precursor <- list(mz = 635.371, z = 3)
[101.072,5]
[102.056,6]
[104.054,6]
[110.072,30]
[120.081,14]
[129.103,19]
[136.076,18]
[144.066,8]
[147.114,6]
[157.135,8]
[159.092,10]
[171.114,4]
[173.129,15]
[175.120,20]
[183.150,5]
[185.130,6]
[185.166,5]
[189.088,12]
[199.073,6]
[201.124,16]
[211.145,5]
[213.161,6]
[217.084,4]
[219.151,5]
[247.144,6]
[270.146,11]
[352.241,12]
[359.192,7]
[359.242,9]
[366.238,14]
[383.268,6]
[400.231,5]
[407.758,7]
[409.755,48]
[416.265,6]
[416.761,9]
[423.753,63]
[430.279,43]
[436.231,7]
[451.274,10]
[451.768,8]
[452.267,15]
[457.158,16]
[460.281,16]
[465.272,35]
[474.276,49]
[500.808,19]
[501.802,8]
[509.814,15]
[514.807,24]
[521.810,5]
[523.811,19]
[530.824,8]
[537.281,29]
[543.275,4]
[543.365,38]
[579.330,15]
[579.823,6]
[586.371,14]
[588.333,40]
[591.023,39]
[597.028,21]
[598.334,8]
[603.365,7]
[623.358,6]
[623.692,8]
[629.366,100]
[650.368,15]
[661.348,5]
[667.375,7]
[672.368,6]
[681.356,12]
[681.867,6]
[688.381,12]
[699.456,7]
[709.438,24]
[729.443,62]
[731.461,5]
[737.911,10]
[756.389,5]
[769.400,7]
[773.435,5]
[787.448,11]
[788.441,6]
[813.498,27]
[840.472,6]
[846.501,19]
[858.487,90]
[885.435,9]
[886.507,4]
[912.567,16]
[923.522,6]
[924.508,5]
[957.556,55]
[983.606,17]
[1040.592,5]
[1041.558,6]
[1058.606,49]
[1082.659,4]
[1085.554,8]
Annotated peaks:
| m/z | ion |
|---|---|
| 175.120 | y1 |
| 359.242 | y3 |
| 430.279 | y4 |
| 543.365 | y5 |
| 729.443 | y6 |
| 858.487 | y7 |
| 957.556 | y8 |
| 1058.606 | y9 |
| 598.334 | y10²⁺ |
| 597.028 | y15³⁺ |
| 400.231 | b3 |
| 709.438 | b6 |
| 846.501 | b7 |
| 423.753 | b7²⁺ |
| 474.276 | b8²⁺ |
| 523.811 | b9²⁺ |
| 588.333 | b10²⁺ |
| 737.911 | b12²⁺ |
| 773.435 | b13²⁺ |
| 840.472 | y7-H2O |
| 1040.592 | y9-H2O |
| 579.330 | b5-NH3 |
| 465.272 | b8-H2O²⁺ |
| 514.807 | b9-H2O²⁺ |
| 579.823 | b10-NH3²⁺ |
| 672.368 | b11-H2O²⁺ |
| 629.366 | prec-H2O³⁺ |
| 157.135 | internal-LA-CO |
| 173.129 | internal-TV-CO |
| 185.130 | internal-LA |
| 185.166 | internal-VL-CO |
| 201.124 | internal-TV |
| 213.161 | internal-VL |
| 102.056 | E immonium |
| 110.072 | H immonium |
| 159.092 | W immonium |
Interpretation: DKRPVLHTVEWLAALR
Certainty: 0.99
Other candidates: -
Modifications: none; Chemical formula: C87H142N26O22; Taxon: Nitratidesulfovibrio vulgaris; Observed mass: 1903.091 Da

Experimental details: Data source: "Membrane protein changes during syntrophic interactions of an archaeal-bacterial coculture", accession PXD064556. The study covers Nitratidesulfovibrio vulgaris str. Hildenborough and Methanococcus maripaludis S2. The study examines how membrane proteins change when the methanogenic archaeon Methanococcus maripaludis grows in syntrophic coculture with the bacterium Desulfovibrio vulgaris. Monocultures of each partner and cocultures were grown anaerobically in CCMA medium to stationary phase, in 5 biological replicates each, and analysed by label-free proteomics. Experimental condition: material: whole cells; medium: CCMA medium, anaerobic, 37 °C; time: stationary phase. Protein cleavage by trypsin. MS/MS on Orbitrap Exploris 480, fragmentation by HCD.